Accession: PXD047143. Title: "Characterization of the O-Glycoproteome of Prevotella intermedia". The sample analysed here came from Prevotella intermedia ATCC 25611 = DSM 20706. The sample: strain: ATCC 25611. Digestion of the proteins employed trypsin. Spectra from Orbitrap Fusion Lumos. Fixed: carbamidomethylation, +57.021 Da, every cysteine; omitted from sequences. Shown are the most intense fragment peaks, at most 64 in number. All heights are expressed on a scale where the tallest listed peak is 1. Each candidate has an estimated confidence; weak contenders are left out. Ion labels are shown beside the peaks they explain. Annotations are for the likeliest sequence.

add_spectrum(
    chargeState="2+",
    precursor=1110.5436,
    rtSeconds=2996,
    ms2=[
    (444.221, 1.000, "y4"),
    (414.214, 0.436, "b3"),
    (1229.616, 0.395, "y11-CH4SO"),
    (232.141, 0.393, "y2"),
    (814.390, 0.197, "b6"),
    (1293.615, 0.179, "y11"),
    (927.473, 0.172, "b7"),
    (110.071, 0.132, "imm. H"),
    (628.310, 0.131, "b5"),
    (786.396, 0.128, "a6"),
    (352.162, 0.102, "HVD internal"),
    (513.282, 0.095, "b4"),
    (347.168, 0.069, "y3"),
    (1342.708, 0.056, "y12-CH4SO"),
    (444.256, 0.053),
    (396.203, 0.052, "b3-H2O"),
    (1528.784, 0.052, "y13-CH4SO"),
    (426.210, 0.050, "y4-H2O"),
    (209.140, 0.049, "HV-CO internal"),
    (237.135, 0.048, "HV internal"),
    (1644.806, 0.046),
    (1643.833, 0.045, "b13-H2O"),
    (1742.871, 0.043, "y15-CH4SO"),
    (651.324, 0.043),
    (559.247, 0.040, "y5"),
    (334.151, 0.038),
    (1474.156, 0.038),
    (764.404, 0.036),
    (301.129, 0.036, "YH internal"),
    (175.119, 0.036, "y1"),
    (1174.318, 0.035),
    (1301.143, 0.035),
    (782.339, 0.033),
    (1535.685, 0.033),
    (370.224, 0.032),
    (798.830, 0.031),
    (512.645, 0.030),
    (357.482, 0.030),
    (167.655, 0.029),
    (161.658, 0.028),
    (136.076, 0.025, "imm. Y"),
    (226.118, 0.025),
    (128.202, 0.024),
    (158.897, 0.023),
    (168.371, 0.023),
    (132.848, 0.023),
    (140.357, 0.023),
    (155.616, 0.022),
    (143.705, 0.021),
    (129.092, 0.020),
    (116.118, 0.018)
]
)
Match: LYHVDWIPTM[+15.9949]YLIDPN[+0.9840]GR
Assignment confidence: almost certain, 98%
Modified residues: oxidation on M10 and deamidation on N16 | Calculated monoisotopic mass: 2219.0721 Da | Explained intensity: 83% | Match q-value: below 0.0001 | Measured neutral mass: 2219.073 Da